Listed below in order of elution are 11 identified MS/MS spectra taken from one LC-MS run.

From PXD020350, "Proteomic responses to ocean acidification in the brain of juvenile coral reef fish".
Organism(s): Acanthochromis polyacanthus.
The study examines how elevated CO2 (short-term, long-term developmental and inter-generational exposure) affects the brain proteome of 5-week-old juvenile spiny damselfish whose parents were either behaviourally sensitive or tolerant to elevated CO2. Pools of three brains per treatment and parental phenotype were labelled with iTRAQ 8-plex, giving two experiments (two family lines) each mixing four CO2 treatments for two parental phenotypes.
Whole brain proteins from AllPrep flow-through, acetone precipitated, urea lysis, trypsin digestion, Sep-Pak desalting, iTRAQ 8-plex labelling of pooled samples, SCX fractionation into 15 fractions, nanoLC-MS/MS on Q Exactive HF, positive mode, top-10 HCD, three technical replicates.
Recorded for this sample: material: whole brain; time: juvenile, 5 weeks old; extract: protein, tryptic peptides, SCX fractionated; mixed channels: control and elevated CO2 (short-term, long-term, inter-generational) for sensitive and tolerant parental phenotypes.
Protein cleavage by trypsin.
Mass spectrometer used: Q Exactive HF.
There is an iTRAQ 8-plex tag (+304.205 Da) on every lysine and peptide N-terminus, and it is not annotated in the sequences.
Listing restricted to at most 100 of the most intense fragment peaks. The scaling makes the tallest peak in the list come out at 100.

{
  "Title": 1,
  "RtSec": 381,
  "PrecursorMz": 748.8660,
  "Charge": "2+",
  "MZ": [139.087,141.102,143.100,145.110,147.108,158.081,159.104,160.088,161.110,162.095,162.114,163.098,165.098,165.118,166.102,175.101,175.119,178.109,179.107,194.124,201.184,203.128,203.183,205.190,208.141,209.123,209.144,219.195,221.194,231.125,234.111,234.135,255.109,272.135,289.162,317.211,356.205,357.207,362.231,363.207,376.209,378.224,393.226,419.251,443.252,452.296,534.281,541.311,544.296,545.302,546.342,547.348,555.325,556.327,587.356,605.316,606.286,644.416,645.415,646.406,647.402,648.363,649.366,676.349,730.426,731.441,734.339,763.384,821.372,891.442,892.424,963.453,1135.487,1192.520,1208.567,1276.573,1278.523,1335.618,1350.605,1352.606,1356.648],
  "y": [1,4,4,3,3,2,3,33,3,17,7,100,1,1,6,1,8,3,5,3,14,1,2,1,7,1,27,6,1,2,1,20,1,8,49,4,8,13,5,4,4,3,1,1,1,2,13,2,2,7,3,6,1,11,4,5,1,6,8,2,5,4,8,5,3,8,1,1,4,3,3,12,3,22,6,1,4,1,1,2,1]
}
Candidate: GGDAASGATTDNR (almost certain)
Mods: only the fixed ones
Cleavages seen: 9 of 12
From protein: Neuropilin (A0A3Q1EDZ5)
Matched peaks: y(1) at 175.12; y(2) at 289.16; y(5) at 606.29; y(7) at 734.34; y(8) at 821.37; y(9) at 892.42; y(10) at 963.45; y(12) at 1135.49; b(1) at 362.23; b(2) at 419.25; b(3) at 534.28; b(4) at 605.32; b(5) at 676.35; b(6) at 763.38; b(8) at 891.44; b(11) at 1208.57; y(2)-NH3 at 272.14; a(5) at 648.36

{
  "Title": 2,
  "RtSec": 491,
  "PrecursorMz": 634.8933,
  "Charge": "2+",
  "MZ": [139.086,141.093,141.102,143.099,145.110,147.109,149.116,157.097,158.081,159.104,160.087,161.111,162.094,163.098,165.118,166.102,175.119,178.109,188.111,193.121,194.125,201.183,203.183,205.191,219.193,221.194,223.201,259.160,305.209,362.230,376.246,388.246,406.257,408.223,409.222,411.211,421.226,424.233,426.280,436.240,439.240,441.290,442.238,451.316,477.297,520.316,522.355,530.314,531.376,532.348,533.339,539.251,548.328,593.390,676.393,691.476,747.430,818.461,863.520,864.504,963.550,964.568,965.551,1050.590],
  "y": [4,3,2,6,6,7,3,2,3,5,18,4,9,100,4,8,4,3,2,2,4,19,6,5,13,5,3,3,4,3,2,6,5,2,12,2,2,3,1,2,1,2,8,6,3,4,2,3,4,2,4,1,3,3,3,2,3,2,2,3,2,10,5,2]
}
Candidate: TAAQAAK (highly likely)
Mods: only the fixed ones
Cleavages seen: 6 of 6
Matched peaks: y(1) at 451.32; y(2) at 522.36; y(3) at 593.39; y(6) at 863.52; b(1) at 406.26; b(2) at 477.30; b(3) at 548.33; b(4) at 676.39; b(5) at 747.43; b(6) at 818.46; b(3)-H2O at 530.31; cleaved tag at 305.21

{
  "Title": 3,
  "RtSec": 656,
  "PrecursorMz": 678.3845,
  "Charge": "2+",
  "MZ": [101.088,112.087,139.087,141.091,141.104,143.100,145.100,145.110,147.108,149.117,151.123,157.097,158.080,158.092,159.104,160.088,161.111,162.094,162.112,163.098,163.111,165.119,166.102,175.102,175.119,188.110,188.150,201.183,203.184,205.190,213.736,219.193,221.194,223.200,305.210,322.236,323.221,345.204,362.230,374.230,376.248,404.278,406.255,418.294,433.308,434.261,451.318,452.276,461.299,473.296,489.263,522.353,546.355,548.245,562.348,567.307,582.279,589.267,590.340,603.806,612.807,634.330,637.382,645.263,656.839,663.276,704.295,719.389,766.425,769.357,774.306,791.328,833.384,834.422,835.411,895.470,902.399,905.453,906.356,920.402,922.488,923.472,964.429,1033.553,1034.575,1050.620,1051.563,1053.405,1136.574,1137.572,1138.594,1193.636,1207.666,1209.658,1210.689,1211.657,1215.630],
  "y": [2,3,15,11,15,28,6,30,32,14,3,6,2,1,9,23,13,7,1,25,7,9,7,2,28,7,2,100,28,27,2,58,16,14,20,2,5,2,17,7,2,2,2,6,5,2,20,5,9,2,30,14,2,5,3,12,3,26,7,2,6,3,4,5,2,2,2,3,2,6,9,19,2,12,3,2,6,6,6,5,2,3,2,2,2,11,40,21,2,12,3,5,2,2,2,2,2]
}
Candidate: GVEEDAK (highly likely)
Mods: only the fixed ones
Cleavages seen: 6 of 6
Matched peaks: y(1) at 451.32; y(2) at 522.35; y(3) at 637.38; y(4) at 766.43; y(5) at 895.47; b(1) at 362.23; b(2) at 461.30; b(3) at 590.34; b(4) at 719.39; b(5) at 834.42; b(6) at 905.45; y(6)-NH3^2 at 489.26; a(2) at 433.31; a(3) at 562.35; cleaved tag at 305.21

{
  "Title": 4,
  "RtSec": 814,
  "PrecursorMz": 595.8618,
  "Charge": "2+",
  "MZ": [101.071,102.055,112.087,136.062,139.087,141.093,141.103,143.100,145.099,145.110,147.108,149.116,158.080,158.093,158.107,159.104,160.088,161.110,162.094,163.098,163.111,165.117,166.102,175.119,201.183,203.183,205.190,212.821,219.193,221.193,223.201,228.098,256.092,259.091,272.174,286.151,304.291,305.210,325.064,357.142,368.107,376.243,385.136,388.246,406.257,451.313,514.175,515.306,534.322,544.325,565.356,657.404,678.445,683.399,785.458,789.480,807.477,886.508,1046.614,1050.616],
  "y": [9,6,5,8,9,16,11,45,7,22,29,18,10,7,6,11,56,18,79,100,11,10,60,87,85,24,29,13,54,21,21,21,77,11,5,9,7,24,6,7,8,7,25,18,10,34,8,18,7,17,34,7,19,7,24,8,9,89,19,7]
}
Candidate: TQIAAVQR (highly likely)
Mods: only the fixed ones
Cleavages seen: 5 of 7
From protein: Flotillin (A0A3Q1G5G1)
Matched peaks: y(1) at 175.12; y(5) at 544.33; y(6) at 657.40; y(7) at 785.46; b(1) at 406.26; b(2) at 534.32; b(5) at 789.48; y(1)-NH3 at 158.09; y(2)-NH3 at 286.15; Imm-Q at 101.07; Imm-R-NH3 at 112.09; cleaved tag at 305.21

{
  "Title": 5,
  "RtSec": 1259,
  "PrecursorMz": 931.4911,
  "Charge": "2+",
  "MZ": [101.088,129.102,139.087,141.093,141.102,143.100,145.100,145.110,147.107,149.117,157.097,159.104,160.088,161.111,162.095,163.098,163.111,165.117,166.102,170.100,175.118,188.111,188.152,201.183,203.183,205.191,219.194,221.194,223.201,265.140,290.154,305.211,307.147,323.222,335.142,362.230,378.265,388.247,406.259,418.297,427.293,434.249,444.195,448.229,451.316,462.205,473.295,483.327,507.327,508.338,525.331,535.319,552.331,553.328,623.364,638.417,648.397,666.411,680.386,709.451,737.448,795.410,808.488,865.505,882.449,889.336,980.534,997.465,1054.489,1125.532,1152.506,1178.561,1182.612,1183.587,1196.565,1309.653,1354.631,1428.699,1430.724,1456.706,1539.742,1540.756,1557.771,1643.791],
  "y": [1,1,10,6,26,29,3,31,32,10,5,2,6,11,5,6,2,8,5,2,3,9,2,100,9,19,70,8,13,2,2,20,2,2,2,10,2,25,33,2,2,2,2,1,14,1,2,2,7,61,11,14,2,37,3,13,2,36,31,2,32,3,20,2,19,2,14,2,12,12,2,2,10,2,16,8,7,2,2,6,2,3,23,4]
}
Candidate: TFLAAGDSDGDGK (almost certain)
Mods: only the fixed ones
Cleavages seen: 12 of 12
From protein: Parvalbumin (A0A3Q1H5W7)
Matched peaks: y(1) at 451.32; y(2) at 508.34; y(3) at 623.36; y(4) at 680.39; y(5) at 795.41; y(6) at 882.45; y(7) at 997.47; y(8) at 1054.49; y(9) at 1125.53; y(10) at 1196.57; y(11) at 1309.65; y(12) at 1456.71; b(1) at 406.26; b(2) at 553.33; b(3) at 666.41; b(4) at 737.45; b(5) at 808.49; b(6) at 865.51; b(7) at 980.53; b(11) at 1354.63; y(10)-H2O at 1178.56; b(2)-H2O at 535.32; b(3)-H2O at 648.40; a(1) at 378.27; a(2) at 525.33; a(3) at 638.42; a(4) at 709.45; cleaved tag at 305.21

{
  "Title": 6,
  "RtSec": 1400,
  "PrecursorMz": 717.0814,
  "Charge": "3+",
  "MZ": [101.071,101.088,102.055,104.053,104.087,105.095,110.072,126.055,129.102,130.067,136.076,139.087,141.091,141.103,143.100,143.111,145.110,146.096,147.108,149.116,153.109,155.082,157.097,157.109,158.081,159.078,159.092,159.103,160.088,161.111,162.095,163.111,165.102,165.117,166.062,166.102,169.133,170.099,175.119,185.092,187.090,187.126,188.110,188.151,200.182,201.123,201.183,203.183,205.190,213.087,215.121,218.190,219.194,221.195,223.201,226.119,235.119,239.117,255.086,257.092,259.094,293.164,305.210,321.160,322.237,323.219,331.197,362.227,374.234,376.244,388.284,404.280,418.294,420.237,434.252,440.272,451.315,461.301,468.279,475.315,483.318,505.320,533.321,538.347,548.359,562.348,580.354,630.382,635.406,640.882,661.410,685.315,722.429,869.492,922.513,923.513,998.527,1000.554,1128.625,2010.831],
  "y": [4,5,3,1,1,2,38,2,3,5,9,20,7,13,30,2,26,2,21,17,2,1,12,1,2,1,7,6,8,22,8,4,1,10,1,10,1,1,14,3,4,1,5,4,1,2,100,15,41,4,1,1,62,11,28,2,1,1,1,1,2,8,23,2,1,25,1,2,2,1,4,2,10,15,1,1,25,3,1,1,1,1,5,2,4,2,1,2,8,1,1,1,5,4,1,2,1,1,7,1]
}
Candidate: DLKWEFSPSK (highly likely)
Mods: only the fixed ones
Cleavages seen: 9 of 9
From protein: H(+)-transporting two-sector ATPase (A0A3Q1EBH5)
Matched peaks: y(1) at 451.32; y(2) at 538.35; y(3) at 635.41; y(4) at 722.43; y(5) at 869.49; y(6) at 998.53; b(1) at 420.24; b(2) at 533.32; b(3)^2 at 483.32; b(5)^2 at 640.88; a(2) at 505.32; Imm-E at 102.06; Imm-W at 159.09; cleaved tag at 305.21

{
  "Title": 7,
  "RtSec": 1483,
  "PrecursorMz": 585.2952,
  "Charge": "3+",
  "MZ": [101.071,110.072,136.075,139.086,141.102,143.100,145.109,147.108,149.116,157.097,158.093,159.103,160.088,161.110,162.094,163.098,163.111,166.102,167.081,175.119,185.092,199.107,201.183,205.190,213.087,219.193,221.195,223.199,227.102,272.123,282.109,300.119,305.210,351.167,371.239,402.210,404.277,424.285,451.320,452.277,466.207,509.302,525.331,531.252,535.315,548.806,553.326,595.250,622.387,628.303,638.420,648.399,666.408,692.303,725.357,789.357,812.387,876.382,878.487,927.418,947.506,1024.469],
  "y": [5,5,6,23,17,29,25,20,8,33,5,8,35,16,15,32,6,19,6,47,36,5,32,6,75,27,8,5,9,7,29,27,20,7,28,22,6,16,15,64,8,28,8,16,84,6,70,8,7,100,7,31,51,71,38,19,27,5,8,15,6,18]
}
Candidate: FTLPDSPPESM(ox)GR (almost certain)
Mods: oxidation on M11
Cleavages seen: 9 of 12
Matched peaks: y(1) at 175.12; y(4) at 466.21; y(5) at 595.25; y(6) at 692.30; y(7) at 789.36; y(8) at 876.38; b(1) at 452.28; b(2) at 553.33; b(3) at 666.41; b(5) at 878.49; y(1)-NH3 at 158.09; y(4)-CH4SO at 402.21; y(5)-CH4SO at 531.25; y(6)-CH4SO at 628.30; y(7)-CH4SO at 725.36; y(8)-CH4SO at 812.39; y(9)-CH4SO at 927.42; y(10)-CH4SO at 1024.47; b(2)-H2O at 535.32; b(3)-H2O at 648.40; b(6)-H2O at 947.51; a(1) at 424.29; a(2) at 525.33; a(3) at 638.42; internal PDS-H2O at 282.11; internal PDS at 300.12; cleaved tag at 305.21

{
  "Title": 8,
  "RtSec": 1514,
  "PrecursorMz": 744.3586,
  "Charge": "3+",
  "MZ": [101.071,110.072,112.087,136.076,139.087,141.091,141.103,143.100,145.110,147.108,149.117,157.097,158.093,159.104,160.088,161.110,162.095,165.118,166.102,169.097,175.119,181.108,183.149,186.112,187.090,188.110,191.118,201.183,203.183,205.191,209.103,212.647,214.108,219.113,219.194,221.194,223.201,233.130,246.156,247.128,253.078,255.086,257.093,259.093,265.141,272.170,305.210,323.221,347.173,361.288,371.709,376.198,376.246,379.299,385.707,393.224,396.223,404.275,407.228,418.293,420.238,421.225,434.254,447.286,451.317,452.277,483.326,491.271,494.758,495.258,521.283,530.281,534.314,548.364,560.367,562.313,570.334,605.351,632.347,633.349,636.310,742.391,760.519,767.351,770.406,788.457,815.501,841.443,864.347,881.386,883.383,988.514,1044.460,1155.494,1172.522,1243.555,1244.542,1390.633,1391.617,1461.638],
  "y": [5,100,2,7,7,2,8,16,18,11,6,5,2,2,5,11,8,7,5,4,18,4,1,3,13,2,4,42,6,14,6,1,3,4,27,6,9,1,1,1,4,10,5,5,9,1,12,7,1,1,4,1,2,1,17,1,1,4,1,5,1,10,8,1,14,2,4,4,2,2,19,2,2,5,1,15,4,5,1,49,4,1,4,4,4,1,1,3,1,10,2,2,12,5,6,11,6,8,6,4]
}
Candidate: EGAAHAFAQYNMDQFAR (almost certain)
Mods: only the fixed ones
Cleavages seen: 16 of 16
From protein: F-actin-capping protein subunit alpha (A0A3Q1EKT1)
Matched peaks: y(1) at 175.12; y(2) at 246.16; y(3) at 393.22; y(4) at 521.28; y(5) at 636.31; y(6) at 767.35; y(7) at 881.39; y(8) at 1044.46; y(9) at 1172.52; y(10) at 1243.56; y(11) at 1390.63; y(12) at 1461.64; b(1) at 434.25; b(2) at 491.27; b(3) at 562.31; b(4) at 633.35; b(5) at 770.41; b(5)^2 at 385.71; b(6) at 841.44; b(6)^2 at 421.23; b(7) at 988.51; b(7)^2 at 494.76; b(8)^2 at 530.28; y(1)-NH3 at 158.09; y(3)-NH3 at 376.20; y(9)-NH3 at 1155.49; a(3) at 534.31; a(4) at 605.35; internal AH-CO at 181.11; internal AF-CO at 191.12; internal AH at 209.10; internal AF at 219.11; internal FAQ at 347.17; Imm-Q at 101.07; Imm-H at 110.07; Imm-R-NH3 at 112.09; Imm-Y at 136.08; cleaved tag at 305.21; b(7)^2+i at 495.26

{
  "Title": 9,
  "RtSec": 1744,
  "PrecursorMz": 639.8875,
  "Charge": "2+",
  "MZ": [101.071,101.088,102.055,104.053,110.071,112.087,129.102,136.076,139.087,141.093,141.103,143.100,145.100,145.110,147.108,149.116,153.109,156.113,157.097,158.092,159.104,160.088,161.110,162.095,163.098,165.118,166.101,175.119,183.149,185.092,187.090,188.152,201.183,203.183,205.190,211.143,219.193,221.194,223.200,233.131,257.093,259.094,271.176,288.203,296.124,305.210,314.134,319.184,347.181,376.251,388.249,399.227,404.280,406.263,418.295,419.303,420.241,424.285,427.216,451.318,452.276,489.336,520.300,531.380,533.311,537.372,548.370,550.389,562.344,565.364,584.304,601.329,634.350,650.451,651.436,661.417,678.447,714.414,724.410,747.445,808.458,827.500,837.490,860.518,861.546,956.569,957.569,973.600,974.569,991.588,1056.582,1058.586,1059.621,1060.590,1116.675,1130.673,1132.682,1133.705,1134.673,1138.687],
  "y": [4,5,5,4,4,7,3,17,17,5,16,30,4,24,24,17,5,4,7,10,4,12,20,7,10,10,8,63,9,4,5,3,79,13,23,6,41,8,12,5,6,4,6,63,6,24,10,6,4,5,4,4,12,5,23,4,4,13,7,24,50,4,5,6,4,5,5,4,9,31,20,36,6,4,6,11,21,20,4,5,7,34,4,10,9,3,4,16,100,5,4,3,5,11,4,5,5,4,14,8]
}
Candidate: FIIPSEIR (almost certain)
Mods: only the fixed ones
Cleavages seen: 5 of 7
Matched peaks: y(1) at 175.12; y(2) at 288.20; y(5) at 601.33; y(6) at 714.41; y(7) at 827.50; b(1) at 452.28; b(2) at 565.36; b(3) at 678.45; y(1)-NH3 at 158.09; y(2)-NH3 at 271.18; y(5)-NH3 at 584.30; a(1) at 424.29; a(2) at 537.37; a(3) at 650.45; internal PSE-H2O at 296.12; internal PSE at 314.13; internal IPSE at 427.22; Imm-E at 102.06; Imm-R-NH3 at 112.09; cleaved tag at 305.21

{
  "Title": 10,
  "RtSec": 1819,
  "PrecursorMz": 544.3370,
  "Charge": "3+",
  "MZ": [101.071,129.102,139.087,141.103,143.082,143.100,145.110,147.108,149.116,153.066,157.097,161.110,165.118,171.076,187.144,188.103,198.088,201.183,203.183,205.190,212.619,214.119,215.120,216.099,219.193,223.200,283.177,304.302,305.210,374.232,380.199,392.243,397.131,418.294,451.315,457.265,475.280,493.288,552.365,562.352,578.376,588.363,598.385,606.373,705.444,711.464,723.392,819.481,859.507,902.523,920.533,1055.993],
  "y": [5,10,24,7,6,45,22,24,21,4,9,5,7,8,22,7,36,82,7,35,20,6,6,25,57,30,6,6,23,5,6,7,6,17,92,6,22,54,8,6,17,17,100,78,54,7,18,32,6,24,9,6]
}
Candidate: STLVNTLFK (almost certain)
Mods: only the fixed ones
Cleavages seen: 8 of 8
Matched peaks: y(1) at 451.32; y(2) at 598.39; y(3) at 711.46; b(1) at 392.24; b(2) at 493.29; b(3) at 606.37; b(4) at 705.44; b(5) at 819.48; b(6) at 920.53; b(2)-H2O at 475.28; b(3)-H2O at 588.36; b(6)-H2O at 902.52; a(3) at 578.38; internal NT-CO at 188.10; internal NT-H2O at 198.09; internal VN at 214.12; internal NT at 216.10; cleaved tag at 305.21

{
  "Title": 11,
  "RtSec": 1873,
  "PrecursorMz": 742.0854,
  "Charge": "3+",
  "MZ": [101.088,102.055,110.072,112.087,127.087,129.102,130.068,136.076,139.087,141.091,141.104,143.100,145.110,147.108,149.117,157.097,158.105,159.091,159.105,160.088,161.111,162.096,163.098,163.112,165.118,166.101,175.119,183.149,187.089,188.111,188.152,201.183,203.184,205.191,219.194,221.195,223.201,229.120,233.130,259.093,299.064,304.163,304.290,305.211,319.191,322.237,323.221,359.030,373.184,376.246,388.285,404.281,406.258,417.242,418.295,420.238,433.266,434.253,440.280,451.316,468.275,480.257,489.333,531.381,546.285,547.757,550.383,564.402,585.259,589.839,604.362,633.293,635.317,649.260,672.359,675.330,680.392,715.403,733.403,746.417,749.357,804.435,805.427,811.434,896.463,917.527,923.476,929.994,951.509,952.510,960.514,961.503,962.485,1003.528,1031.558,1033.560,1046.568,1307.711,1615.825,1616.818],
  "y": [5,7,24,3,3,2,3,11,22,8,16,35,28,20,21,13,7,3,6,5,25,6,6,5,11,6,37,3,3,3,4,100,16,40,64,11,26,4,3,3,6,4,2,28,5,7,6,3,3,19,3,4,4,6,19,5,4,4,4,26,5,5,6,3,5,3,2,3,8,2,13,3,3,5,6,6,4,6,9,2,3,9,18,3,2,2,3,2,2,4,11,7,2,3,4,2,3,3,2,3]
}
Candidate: ALDEALEAKEELER (highly likely)
Mods: only the fixed ones
Cleavages seen: 12 of 13
From protein: Myosin heavy chain 10 (A0A3Q1FYM5)
Matched peaks: y(1) at 175.12; y(2) at 304.16; y(3) at 417.24; y(4) at 546.29; y(5) at 675.33; y(7)^2 at 589.84; y(8) at 1307.71; y(10)^2 at 746.42; b(1) at 376.25; b(2) at 489.33; b(3) at 604.36; b(4) at 733.40; b(5) at 804.44; b(6) at 917.53; b(7) at 1046.57; Imm-E at 102.06; Imm-R-NH3 at 112.09; cleaved tag at 305.21